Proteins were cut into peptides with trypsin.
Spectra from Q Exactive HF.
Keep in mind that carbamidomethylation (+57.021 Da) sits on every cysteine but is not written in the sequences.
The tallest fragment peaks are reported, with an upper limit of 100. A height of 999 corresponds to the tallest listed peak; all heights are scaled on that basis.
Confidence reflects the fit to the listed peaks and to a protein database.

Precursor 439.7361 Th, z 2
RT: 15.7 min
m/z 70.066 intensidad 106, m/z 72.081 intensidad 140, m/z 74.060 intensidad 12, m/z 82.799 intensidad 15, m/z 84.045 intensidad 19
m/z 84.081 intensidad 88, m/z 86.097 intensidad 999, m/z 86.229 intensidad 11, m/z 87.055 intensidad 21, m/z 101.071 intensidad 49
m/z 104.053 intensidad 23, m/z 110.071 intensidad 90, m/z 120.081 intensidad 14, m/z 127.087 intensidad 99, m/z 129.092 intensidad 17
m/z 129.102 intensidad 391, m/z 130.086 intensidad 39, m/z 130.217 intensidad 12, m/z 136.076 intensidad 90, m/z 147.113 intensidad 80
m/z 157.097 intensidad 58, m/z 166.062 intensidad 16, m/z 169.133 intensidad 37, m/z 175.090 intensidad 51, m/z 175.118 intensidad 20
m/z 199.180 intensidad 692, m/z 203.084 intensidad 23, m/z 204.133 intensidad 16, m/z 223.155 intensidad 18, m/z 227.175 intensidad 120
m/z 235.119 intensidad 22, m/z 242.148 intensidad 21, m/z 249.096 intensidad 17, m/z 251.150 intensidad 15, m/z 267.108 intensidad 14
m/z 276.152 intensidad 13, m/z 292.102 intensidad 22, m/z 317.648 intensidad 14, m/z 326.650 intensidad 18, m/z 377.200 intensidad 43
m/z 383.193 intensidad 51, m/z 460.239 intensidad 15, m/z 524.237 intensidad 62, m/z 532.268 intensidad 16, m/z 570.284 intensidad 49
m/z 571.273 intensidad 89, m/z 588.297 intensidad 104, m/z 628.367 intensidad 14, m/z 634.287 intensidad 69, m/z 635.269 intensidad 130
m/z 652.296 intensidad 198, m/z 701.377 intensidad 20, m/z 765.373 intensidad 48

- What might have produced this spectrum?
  {"LLQM(ox)TEK": "99%"}

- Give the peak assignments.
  {"immonium L/I": 86.10, "a2": 199.18, "y1-H2O": 129.10, "y5": 652.30, "y5-NH3": 635.27, "b2": 227.18, "y5-CH4SO": 588.30, "immonium K-NH3": 84.08, "y1": 147.11, "y5-H2O": 634.29, "y4": 524.24, "y6++": 383.19, "immonium Q": 101.07, "y6": 765.37, "y3": 377.20, "y1-NH3": 130.09, "immonium M": 104.05, "internal-LQ": 242.15, "y6-CH4SO": 701.38, "immonium E-H2O": 84.05, "y5++": 326.65, "y4-CH4SO": 460.24, "y5-H2O++": 317.65, "y2": 276.15, "immonium T": 74.06}

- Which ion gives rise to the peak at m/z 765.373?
  The peak at m/z 765.373 is y6: the last 6 residues (LQMTEK), charge 1+.